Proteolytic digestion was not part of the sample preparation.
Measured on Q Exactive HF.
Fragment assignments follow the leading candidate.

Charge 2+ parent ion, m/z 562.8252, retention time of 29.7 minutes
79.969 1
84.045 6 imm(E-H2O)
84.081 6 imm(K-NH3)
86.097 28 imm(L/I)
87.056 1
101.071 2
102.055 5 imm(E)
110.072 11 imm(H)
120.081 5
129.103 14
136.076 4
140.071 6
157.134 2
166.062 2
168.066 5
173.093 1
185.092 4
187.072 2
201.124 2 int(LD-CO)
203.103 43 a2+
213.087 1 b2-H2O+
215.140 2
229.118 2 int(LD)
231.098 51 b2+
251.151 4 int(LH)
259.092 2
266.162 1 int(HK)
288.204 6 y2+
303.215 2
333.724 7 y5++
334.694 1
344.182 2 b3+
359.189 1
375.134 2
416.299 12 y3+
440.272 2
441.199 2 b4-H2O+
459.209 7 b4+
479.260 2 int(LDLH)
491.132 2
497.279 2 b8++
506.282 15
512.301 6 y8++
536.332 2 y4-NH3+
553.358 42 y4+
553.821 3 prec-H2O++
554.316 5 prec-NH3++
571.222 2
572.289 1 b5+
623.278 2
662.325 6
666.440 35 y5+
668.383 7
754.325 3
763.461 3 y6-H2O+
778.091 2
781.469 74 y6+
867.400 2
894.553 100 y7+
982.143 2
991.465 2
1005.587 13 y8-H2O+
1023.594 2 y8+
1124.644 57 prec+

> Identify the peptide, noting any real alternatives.
1. TELDLHKRL (99%)

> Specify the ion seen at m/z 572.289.
Ion: b5+. m/z: 572.289. Corresponds to the first 5 residues (TELDL), charge 1+.